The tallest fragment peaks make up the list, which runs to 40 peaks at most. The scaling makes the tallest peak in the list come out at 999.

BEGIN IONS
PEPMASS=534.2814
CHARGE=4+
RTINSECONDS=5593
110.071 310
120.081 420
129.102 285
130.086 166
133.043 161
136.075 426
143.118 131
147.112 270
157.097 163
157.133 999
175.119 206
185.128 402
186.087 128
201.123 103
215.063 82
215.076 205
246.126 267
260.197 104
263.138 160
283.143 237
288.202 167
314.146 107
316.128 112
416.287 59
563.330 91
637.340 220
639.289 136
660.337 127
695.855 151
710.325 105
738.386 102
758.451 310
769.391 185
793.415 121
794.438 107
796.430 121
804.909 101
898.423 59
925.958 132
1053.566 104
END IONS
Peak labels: y1+ = 147.112, y2+ = 260.197, y4+ = 416.287, y7+ = 796.430, y10+ = 1053.566, y12++ = 660.337, y13++ = 695.855, y14++ = 769.391, y15++ = 804.909, y18++ = 925.958, b2+ = 185.128, y1-H2O+ = 129.102, y1-NH3+ = 130.086, a2+ = 157.133, int. VG = 157.097, int. AN = 186.087, int. GANA = 314.146, imm. H = 110.071, imm. F = 120.081
Top hit: AIVGANAFAHESGIHQDGVLK
Confidence: 99%
Elemental formula: C94H148N28O29
Calculated mass: 2133.0967 Da
Error: -0.1 ppm
Explained intensity: 55%
Bond coverage: 11 of 20
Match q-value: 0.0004

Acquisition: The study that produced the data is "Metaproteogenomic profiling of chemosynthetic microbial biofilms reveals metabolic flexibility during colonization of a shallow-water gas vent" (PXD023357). Digestion enzyme: trypsin.